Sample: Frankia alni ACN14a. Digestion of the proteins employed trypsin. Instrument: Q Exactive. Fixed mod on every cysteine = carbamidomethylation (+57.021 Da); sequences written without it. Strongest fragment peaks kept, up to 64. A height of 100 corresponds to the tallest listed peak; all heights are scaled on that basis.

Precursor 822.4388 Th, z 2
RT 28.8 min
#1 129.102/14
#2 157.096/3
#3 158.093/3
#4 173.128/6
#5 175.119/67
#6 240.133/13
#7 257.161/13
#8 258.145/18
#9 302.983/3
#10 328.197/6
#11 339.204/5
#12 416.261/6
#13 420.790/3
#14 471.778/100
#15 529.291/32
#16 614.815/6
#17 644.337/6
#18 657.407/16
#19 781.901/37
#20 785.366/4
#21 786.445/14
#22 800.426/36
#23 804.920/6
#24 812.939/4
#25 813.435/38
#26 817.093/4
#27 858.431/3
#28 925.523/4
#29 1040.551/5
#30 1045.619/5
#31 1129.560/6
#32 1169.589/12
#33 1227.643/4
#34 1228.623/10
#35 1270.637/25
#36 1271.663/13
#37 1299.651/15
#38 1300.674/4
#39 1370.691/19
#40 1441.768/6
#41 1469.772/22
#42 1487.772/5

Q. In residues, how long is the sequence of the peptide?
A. 16 amino acid residues.

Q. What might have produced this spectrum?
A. GVTVTEDREAAVAAVR - high

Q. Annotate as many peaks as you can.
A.
175.119  y1
416.261  y4
657.407  y7
786.445  y8
471.778  y9++
529.291  y10++
644.337  y12++
1487.772  y14
157.096  b2
258.145  b3
858.431  b8
1129.560  b11
1228.623  b12
614.815  b12++
1299.651  b13
1370.691  b14
1469.772  b15
158.093  y1-NH3
257.161  y2-NH3
328.197  y3-NH3
925.523  y9-NH3
1040.551  y10-NH3
1169.589  y11-NH3
1270.637  y12-NH3
240.133  b3-H2O
339.204  b4-H2O
129.102  a2
1271.663  a13
1441.768  a15
813.435  p-H2O++

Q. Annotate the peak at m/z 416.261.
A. The ion at m/z 416.261 is y4, corresponding to the last 4 residues (AAVR), charge 1+.

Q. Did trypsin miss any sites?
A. The chain stayed uncut after R8, which makes 1.

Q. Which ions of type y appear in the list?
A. y1, y4, y7, y8, y9, y10, y12 and y14.